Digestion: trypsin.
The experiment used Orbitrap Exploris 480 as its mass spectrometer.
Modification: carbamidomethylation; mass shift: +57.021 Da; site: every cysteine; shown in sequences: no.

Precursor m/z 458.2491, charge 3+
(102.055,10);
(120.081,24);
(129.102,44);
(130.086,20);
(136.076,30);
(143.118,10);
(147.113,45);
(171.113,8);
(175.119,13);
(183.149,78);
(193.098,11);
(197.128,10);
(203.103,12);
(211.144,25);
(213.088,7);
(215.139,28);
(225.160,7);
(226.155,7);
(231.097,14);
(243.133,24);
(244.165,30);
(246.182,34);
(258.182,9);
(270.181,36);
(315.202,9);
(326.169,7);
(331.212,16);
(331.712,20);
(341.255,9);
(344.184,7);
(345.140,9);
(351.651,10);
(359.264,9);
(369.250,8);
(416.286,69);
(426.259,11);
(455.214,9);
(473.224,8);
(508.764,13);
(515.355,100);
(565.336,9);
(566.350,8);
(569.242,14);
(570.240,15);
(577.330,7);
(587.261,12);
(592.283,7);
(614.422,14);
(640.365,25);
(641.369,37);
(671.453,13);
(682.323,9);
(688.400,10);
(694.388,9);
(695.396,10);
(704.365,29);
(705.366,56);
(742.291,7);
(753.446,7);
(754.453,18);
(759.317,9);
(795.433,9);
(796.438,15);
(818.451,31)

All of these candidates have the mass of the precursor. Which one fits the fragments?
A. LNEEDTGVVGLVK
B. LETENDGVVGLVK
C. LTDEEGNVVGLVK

Pick B, LETENDGVVGLVK.

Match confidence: 99%
Peaks accounted for:
* 147.113 = y1
* 246.182 = y2
* 359.264 = y3
* 416.286 = y4
* 515.355 = y5
* 258.182 = y5^2
* 614.422 = y6
* 671.453 = y7
* 243.133 = b2
* 344.184 = b3
* 473.224 = b4
* 587.261 = b5
* 759.317 = b7
* 129.102 = y1-H2O
* 130.086 = y1-NH3
* 341.255 = y3-H2O
* 326.169 = b3-H2O
* 455.214 = b4-H2O
* 570.240 = b5-NH3
* 742.291 = b7-NH3
* 215.139 = a2
* 270.181 = internal VGL
* 345.140 = internal TEN
* 369.250 = internal VVGL
* 102.055 = Imm-E